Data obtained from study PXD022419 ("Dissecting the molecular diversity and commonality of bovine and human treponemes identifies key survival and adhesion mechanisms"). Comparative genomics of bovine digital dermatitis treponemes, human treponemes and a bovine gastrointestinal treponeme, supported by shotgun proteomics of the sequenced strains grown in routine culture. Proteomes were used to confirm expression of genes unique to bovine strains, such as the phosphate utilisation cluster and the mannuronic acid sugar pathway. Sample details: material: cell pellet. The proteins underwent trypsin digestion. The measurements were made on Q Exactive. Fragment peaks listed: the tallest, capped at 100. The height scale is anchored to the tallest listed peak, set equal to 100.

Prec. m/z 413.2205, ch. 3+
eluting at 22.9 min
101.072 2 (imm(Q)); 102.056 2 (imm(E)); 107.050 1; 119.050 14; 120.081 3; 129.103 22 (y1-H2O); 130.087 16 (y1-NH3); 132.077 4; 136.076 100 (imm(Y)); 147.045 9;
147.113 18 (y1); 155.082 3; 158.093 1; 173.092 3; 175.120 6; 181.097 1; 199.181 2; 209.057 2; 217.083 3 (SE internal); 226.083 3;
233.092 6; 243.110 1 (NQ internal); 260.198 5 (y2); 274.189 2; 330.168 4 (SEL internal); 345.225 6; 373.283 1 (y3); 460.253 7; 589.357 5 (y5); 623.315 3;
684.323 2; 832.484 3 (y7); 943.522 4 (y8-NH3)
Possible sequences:
1) YNQDKSELIK - secure
Molecular formula: C54H88N14O19
Intensity explained: 71%
Source protein: ribose-phosphate diphosphokinase (prs, A0A0B7GTB7)
Neutral mass: 1236.640 Da